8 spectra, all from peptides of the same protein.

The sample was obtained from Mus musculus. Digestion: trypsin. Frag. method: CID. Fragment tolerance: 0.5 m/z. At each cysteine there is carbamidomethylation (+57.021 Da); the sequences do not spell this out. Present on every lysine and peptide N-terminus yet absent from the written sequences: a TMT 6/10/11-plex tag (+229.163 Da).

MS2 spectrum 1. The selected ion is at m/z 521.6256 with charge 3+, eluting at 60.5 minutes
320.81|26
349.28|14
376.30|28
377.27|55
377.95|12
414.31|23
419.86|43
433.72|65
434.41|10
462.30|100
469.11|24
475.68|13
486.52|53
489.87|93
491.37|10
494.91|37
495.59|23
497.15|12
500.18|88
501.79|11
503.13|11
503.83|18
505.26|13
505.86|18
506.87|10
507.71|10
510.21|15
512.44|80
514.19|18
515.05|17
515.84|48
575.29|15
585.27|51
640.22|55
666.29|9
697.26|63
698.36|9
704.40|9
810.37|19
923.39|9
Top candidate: FHAPALGPEPAAR
Assignment confidence: 0.99
Not ruled out: n/a
Annotation:
320.81|26 <y6++>
349.28|14 <y7++>
376.30|28 <none>
377.27|55 <b1 or b5++>
377.95|12 <none>
414.31|23 <y4>
419.86|43 <none>
433.72|65 <b6++>
434.41|10 <none>
462.30|100 <b7++>
469.11|24 <none>
475.68|13 <none>
486.52|53 <none>
489.87|93 <y10++>
491.37|10 <none>
494.91|37 <none>
495.59|23 <none>
497.15|12 <none>
500.18|88 <none>
501.79|11 <b8-H2O++>
503.13|11 <none>
503.83|18 <none>
505.26|13 <none>
505.86|18 <none>
506.87|10 <none>
507.71|10 <none>
510.21|15 <none>
512.44|80 <none>
514.19|18 <b2>
515.05|17 <none>
515.84|48 <precursor-H2O+++>
575.29|15 <b9++>
585.27|51 <b3>
640.22|55 <y6>
666.29|9 <none>
697.26|63 <y7>
698.36|9 <y7 M+1>
704.40|9 <none>
810.37|19 <y8>
923.39|9 <b7>

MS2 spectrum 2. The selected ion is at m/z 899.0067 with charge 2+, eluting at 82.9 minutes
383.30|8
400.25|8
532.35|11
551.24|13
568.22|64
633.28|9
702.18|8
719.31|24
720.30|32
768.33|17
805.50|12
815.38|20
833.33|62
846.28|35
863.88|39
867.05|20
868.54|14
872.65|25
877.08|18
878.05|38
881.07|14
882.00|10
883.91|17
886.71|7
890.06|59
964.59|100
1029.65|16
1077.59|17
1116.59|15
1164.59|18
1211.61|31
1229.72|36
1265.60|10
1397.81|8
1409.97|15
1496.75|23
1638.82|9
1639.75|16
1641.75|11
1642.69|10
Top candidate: ASGSTSLPVSIPAPQR
Assignment confidence: 0.99
Not ruled out: n/a
Annotation:
383.30|8 <none>
400.25|8 <y3>
532.35|11 <b4>
551.24|13 <y5-NH3>
568.22|64 <y5>
633.28|9 <b5>
702.18|8 <b6-H2O>
719.31|24 <none>
720.30|32 <b6>
768.33|17 <y7>
805.50|12 <a7>
815.38|20 <b7-H2O>
833.33|62 <b7>
846.28|35 <none>
863.88|39 <none>
867.05|20 <none>
868.54|14 <none>
872.65|25 <none>
877.08|18 <none>
878.05|38 <none>
881.07|14 <none>
882.00|10 <none>
883.91|17 <none>
886.71|7 <none>
890.06|59 <precursor-H2O++>
964.59|100 <y9>
1029.65|16 <b9>
1077.59|17 <y10>
1116.59|15 <b10>
1164.59|18 <y11>
1211.61|31 <b11-H2O>
1229.72|36 <b11>
1265.60|10 <y12>
1397.81|8 <b13>
1409.97|15 <none>
1496.75|23 <y15>
1638.82|9 <none>
1639.75|16 <none>
1641.75|11 <none>
1642.69|10 <none>

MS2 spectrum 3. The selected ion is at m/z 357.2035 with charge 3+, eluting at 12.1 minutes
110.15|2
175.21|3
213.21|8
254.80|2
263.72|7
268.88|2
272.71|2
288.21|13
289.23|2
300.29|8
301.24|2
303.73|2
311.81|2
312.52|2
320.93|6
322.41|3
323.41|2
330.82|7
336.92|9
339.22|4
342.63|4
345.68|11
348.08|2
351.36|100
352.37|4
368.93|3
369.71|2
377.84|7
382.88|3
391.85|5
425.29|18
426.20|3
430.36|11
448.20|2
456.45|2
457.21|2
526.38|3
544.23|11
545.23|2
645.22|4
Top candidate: AENTHLR
Assignment confidence: 0.99
Not ruled out: n/a
Annotation:
110.15|2 <Imm-H>
175.21|3 <y1>
213.21|8 <none>
254.80|2 <none>
263.72|7 <y4++>
268.88|2 <none>
272.71|2 <none>
288.21|13 <y2>
289.23|2 <none>
300.29|8 <none>
301.24|2 <none>
303.73|2 <none>
311.81|2 <none>
312.52|2 <none>
320.93|6 <y5++>
322.41|3 <none>
323.41|2 <none>
330.82|7 <none>
336.92|9 <none>
339.22|4 <none>
342.63|4 <none>
345.68|11 <none>
348.08|2 <none>
351.36|100 <precursor-H2O+++>
352.37|4 <none>
368.93|3 <none>
369.71|2 <none>
377.84|7 <none>
382.88|3 <none>
391.85|5 <b5++>
425.29|18 <y3>
426.20|3 <y3 M+1>
430.36|11 <b2>
448.20|2 <none>
456.45|2 <none>
457.21|2 <none>
526.38|3 <none>
544.23|11 <b3>
545.23|2 <b3 M+1>
645.22|4 <b4>

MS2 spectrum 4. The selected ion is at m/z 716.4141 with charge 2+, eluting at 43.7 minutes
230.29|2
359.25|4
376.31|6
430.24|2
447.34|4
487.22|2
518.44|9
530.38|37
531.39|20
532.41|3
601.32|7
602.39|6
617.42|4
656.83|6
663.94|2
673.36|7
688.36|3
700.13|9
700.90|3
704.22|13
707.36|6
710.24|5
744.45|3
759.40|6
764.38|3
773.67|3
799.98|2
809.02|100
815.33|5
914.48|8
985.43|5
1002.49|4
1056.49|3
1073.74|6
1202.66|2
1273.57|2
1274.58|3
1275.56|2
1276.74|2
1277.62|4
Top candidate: EAGGEAAVAAK
Assignment confidence: 0.99
Not ruled out: n/a
Annotation:
230.29|2 <none>
359.25|4 <none>
376.31|6 <y1>
430.24|2 <none>
447.34|4 <y2>
487.22|2 <b3>
518.44|9 <y3>
530.38|37 <none>
531.39|20 <none>
532.41|3 <none>
601.32|7 <none>
602.39|6 <none>
617.42|4 <y4>
656.83|6 <none>
663.94|2 <none>
673.36|7 <b5>
688.36|3 <y5>
700.13|9 <none>
700.90|3 <none>
704.22|13 <none>
707.36|6 <precursor-H2O++>
710.24|5 <none>
744.45|3 <b6>
759.40|6 <y6>
764.38|3 <none>
773.67|3 <none>
799.98|2 <none>
809.02|100 <none>
815.33|5 <b7>
914.48|8 <b8>
985.43|5 <b9>
1002.49|4 <y9>
1056.49|3 <none>
1073.74|6 <y10>
1202.66|2 <none>
1273.57|2 <none>
1274.58|3 <none>
1275.56|2 <none>
1276.74|2 <none>
1277.62|4 <none>

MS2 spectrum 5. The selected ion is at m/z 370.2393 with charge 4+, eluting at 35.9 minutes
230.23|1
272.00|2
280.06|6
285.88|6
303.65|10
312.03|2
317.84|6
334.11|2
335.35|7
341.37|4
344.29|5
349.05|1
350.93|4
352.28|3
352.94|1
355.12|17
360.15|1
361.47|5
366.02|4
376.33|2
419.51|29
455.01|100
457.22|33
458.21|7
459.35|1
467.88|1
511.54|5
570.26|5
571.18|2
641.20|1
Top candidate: NLLAHRPAK
Assignment confidence: 0.99
Not ruled out: n/a
Annotation:
230.23|1 <none>
272.00|2 <none>
280.06|6 <none>
285.88|6 <none>
303.65|10 <y6+++>
312.03|2 <none>
317.84|6 <none>
334.11|2 <none>
335.35|7 <none>
341.37|4 <none>
344.29|5 <b1>
349.05|1 <none>
350.93|4 <y4++>
352.28|3 <none>
352.94|1 <none>
355.12|17 <none>
360.15|1 <none>
361.47|5 <none>
366.02|4 <none>
376.33|2 <none>
419.51|29 <y5++>
455.01|100 <y6++>
457.22|33 <b2>
458.21|7 <b2 M+1>
459.35|1 <none>
467.88|1 <none>
511.54|5 <y7++>
570.26|5 <b3>
571.18|2 <b3 M+1>
641.20|1 <none>

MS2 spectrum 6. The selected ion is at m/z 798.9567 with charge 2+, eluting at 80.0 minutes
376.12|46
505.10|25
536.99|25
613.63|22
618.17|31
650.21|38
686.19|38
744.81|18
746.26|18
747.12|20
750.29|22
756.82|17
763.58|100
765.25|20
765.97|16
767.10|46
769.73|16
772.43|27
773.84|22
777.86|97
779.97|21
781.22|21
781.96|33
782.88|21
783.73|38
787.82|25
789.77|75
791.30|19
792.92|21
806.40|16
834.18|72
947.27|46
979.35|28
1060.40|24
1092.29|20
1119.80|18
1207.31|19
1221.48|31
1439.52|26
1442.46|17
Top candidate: CFLLSEIEK
Assignment confidence: 0.99
Not ruled out: n/a
Annotation:
376.12|46 <y1>
505.10|25 <y2>
536.99|25 <b2>
613.63|22 <none>
618.17|31 <y3>
650.21|38 <b3>
686.19|38 <none>
744.81|18 <none>
746.26|18 <none>
747.12|20 <y4>
750.29|22 <none>
756.82|17 <none>
763.58|100 <none>
765.25|20 <none>
765.97|16 <none>
767.10|46 <none>
769.73|16 <none>
772.43|27 <none>
773.84|22 <none>
777.86|97 <none>
779.97|21 <none>
781.22|21 <none>
781.96|33 <none>
782.88|21 <none>
783.73|38 <none>
787.82|25 <none>
789.77|75 <precursor-H2O++>
791.30|19 <none>
792.92|21 <none>
806.40|16 <none>
834.18|72 <y5>
947.27|46 <y6>
979.35|28 <b6>
1060.40|24 <y7>
1092.29|20 <b7>
1119.80|18 <none>
1207.31|19 <y8>
1221.48|31 <b8>
1439.52|26 <none>
1442.46|17 <none>

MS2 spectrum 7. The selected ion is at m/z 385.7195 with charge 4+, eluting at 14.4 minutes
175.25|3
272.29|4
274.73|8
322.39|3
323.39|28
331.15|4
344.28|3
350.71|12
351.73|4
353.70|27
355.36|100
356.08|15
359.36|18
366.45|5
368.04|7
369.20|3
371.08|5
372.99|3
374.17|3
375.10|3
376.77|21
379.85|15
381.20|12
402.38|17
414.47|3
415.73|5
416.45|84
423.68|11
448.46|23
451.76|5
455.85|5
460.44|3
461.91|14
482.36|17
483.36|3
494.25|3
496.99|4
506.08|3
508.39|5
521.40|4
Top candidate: RGSDGEARPLPR
Assignment confidence: 0.99
Not ruled out: n/a
Annotation:
175.25|3 <y1>
272.29|4 <y2>
274.73|8 <none>
322.39|3 <none>
323.39|28 <b4++>
331.15|4 <none>
344.28|3 <none>
350.71|12 <none>
351.73|4 <none>
353.70|27 <b8+++>
355.36|100 <y6++>
356.08|15 <none>
359.36|18 <none>
366.45|5 <none>
368.04|7 <none>
369.20|3 <none>
371.08|5 <none>
372.99|3 <none>
374.17|3 <none>
375.10|3 <none>
376.77|21 <none>
379.85|15 <none>
381.20|12 <precursor-H2O++++>
402.38|17 <none>
414.47|3 <none>
415.73|5 <none>
416.45|84 <b6++>
423.68|11 <b10+++>
448.46|23 <y8++>
451.76|5 <none>
455.85|5 <none>
460.44|3 <none>
461.91|14 <none>
482.36|17 <y4>
483.36|3 <y4 M+1>
494.25|3 <none>
496.99|4 <none>
506.08|3 <none>
508.39|5 <none>
521.40|4 <none>

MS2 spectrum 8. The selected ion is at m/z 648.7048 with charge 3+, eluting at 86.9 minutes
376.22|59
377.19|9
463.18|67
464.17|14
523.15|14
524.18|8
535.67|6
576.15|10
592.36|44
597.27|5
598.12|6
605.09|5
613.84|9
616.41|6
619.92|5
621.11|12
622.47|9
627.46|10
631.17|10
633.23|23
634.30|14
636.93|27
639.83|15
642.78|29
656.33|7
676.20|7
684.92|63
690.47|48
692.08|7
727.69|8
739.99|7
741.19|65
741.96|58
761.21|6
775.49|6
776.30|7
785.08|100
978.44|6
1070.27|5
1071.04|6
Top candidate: LWYYSQLQGLSK
Assignment confidence: 0.99
Not ruled out: n/a
Annotation:
376.22|59 <y1>
377.19|9 <y1 M+1>
463.18|67 <y2>
464.17|14 <y2 M+1>
523.15|14 <none>
524.18|8 <none>
535.67|6 <b6++>
576.15|10 <y3>
592.36|44 <b7++>
597.27|5 <none>
598.12|6 <none>
605.09|5 <none>
613.84|9 <none>
616.41|6 <y4-NH3>
619.92|5 <none>
621.11|12 <none>
622.47|9 <none>
627.46|10 <none>
631.17|10 <none>
633.23|23 <y4>
634.30|14 <none>
636.93|27 <none>
639.83|15 <none>
642.78|29 <precursor-H2O+++>
656.33|7 <b8++>
676.20|7 <none>
684.92|63 <b9++>
690.47|48 <none>
692.08|7 <b3>
727.69|8 <none>
739.99|7 <none>
741.19|65 <b10++>
741.96|58 <none>
761.21|6 <y5>
775.49|6 <none>
776.30|7 <none>
785.08|100 <b11++>
978.44|6 <none>
1070.27|5 <b6>
1071.04|6 <none>

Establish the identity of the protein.
Adenomatous polyposis coli protein 2 (Apc2, Q9Z1K7).